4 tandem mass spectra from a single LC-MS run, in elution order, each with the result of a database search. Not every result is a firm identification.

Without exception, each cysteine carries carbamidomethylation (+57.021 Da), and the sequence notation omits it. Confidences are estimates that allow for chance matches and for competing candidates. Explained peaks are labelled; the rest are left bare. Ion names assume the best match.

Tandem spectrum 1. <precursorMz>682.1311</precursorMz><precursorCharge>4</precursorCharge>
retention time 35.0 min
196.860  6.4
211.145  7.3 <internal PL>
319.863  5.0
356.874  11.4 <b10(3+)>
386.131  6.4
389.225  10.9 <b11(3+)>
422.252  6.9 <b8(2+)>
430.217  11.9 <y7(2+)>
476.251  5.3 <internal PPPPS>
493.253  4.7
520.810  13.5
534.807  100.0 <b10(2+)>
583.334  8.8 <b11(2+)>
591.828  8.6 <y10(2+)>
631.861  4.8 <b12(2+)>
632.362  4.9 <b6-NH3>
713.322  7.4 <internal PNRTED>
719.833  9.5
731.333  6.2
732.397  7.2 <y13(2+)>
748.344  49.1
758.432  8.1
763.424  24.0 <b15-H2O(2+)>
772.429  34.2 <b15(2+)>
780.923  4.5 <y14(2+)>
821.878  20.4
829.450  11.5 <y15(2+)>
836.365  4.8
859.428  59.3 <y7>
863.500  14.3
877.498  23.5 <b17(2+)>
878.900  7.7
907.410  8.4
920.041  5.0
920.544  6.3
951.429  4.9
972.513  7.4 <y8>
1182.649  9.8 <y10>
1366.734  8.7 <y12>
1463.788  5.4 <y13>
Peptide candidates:
1. RRAPAPPPPQPPPPSPLIPNRTEDK - 90%
Molecular formula: C122H197N37O34
Monoisotopic mass: 2724.4824 Da
Protein's organism: Homo sapiens
Precursor neutral mass: 2724.495 Da

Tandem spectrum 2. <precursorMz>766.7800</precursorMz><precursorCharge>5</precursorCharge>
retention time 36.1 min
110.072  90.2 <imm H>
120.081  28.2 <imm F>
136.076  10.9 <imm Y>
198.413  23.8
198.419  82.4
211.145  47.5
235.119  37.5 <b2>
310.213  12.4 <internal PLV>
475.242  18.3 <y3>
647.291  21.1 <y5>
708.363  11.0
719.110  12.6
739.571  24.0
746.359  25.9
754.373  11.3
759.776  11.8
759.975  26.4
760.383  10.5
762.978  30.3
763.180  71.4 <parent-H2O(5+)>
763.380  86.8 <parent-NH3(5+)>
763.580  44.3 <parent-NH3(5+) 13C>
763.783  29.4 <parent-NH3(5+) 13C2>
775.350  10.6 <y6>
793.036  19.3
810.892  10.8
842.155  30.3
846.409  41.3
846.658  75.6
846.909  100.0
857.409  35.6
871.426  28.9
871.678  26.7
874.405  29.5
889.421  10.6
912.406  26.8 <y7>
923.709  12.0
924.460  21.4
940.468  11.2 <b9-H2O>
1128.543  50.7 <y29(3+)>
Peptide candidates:
1. HPLVPNQGDHSAHLPRPQQHFLPN[Deamidated]QAHQGDHYR - 20%
2. HPLVPNQGDHSAHLPRPQQ[Deamidated]HFLPNQAHQGDHYR - 10%
3. HPLVPNQGDHSAHLPRPQ[Deamidated]QHFLPNQAHQGDHYR - 10%
4. HPLVPNQGDHSAHLPRPQQHFLPNQ[Deamidated]AHQGDHYR - 10%
5. something else - 50%
Localization is not certain.
Precursor neutral mass: 3828.864 Da

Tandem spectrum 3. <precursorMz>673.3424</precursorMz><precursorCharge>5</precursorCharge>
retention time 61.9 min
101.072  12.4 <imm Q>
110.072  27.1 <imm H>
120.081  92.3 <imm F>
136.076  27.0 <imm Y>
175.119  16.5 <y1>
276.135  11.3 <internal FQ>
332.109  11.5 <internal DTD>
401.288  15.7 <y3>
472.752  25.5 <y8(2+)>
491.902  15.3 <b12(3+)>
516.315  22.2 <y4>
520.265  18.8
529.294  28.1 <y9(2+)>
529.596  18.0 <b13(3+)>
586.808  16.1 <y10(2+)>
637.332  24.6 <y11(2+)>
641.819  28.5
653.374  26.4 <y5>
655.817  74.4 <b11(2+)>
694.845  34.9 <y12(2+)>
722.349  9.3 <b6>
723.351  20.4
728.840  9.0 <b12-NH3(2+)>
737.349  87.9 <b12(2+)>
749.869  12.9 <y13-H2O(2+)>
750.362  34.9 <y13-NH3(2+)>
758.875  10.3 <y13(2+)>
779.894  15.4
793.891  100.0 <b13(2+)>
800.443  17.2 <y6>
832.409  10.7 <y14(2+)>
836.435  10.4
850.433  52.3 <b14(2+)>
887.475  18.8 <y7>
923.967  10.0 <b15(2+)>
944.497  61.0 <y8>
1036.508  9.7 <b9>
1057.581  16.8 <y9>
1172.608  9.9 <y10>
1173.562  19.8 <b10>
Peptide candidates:
1. ARTYTETVNHHYLLFQDTDLGSFHDLLR - 99%
Molecular formula: C151H224N42O46
Monoisotopic mass: 3361.6480 Da
Protein's organism: Homo sapiens
Precursor neutral mass: 3361.676 Da

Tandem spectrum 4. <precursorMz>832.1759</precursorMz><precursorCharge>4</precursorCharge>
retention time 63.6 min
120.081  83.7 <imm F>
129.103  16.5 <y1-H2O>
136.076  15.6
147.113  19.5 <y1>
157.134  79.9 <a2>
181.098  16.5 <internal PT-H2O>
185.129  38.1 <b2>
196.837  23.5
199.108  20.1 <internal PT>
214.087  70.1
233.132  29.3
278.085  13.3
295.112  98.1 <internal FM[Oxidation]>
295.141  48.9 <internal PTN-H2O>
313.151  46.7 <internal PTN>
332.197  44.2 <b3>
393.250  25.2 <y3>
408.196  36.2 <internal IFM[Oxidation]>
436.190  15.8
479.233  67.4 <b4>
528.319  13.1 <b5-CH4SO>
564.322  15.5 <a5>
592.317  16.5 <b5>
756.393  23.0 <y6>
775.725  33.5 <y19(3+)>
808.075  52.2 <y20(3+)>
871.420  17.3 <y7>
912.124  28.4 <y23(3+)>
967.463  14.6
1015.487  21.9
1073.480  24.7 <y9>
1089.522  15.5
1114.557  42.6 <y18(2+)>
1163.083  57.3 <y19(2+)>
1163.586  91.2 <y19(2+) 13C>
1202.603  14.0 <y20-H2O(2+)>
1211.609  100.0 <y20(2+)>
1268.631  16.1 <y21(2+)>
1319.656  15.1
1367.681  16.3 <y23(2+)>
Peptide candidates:
1. AIFM[Oxidation]IPTNPPPTFRKPELWSDDFTDFVK - 99%
Molecular formula: C157H229N35O43S
Monoisotopic mass: 3324.6529 Da
Protein's organism: Homo sapiens
Precursor neutral mass: 3324.674 Da

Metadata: Biological source: Homo sapiens. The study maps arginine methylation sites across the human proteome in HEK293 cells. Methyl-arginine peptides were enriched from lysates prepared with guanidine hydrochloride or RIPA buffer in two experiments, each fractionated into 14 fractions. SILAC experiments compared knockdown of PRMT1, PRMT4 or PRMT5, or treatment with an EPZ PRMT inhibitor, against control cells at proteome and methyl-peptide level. Conditions of this sample: strain: HEK293; material: cells; fraction: 06. The digesting enzyme was trypsin. The technique used to fragment the peptides was HCD.